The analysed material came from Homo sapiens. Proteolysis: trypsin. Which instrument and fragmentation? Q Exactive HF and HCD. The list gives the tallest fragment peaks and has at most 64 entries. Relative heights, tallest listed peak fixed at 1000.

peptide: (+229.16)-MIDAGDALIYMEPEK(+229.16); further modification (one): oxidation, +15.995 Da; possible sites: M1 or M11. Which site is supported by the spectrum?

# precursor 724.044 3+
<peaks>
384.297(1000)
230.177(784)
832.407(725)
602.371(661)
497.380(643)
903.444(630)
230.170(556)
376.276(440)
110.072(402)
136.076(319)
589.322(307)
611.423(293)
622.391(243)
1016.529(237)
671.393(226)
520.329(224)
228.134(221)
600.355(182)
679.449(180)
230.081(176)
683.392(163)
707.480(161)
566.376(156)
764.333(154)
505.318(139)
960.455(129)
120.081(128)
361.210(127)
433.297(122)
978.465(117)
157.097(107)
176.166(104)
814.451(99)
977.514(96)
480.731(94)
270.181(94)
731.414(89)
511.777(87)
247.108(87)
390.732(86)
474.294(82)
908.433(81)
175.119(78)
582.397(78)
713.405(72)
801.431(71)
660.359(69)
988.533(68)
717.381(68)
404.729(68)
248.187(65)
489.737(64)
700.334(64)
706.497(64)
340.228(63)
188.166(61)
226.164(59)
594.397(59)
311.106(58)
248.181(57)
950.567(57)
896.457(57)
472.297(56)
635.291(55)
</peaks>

The site turns out to be M11: (+229.16)-MIDAGDALIYM(+15.99)EPEK(+229.16). The signal assigned to b3 at 589.322, b7 at 903.444 and b8 at 1016.529 is compatible with M11 and not with M1.

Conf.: 99%
Peak assignments:
832.407,b6
602.371,y3
903.444,b7
230.170,tag ion
376.276,y1
136.076,imm Y
589.322,b3
1016.529,b8
505.318,y2
361.210,b1
814.451,y5-CH4SO
977.514,y6-CH4SO
731.414,y4
474.294,b2
713.405,y4-H2O
660.359,b4
988.533,a8
717.381,b5
896.457,y14-H2O^2